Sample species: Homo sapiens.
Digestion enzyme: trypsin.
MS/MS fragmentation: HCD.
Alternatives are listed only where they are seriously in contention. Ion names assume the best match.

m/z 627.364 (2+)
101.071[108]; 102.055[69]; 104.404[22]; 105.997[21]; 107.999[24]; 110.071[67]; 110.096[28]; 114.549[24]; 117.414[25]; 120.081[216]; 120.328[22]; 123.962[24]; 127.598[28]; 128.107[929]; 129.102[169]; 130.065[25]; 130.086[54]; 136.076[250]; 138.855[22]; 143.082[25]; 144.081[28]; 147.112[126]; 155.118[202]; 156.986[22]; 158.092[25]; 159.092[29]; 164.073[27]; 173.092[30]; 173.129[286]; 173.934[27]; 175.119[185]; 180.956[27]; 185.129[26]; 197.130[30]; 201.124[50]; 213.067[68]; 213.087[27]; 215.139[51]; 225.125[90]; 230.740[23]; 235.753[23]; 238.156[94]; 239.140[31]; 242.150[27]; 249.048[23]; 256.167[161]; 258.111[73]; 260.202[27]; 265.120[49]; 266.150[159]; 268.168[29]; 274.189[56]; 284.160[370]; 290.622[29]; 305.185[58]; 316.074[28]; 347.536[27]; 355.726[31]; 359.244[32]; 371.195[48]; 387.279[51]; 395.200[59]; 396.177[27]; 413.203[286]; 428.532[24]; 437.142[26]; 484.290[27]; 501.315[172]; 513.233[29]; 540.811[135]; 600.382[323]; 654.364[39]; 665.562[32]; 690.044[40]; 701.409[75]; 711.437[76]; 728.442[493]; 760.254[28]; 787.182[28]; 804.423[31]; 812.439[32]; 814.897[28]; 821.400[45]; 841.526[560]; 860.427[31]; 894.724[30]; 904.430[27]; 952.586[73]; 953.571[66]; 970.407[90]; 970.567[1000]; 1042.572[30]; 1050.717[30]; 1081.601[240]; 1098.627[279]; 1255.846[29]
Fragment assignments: 970.567 y8 | 128.107 a1 | 841.526 y7 | 728.442 y6 | 284.160 b2 | 600.382 y5 | 413.203 b3 | 1098.627 y9 | 1081.601 y9-NH3 | 175.119 y1 | 501.315 y4 | 256.167 a2 | 266.150 b2-H2O | 540.811 y9-H2O++ | 101.071 Q immonium | 258.111 internal QE | 102.055 E immonium | 274.189 y2 | 371.195 internal QEL | 242.150 internal LQ | 396.177 b3-NH3 | 484.290 y4-NH3 | 158.092 y1-NH3
Match: (ac)-LQELQVNLVR, probability 0.99
Chemical formula: C55H96N16O17; Theoretical neutral mass: 1252.7139 Da; Share of listed intensity explained: 61%; Residues whose order the peaks leave open: N7-L8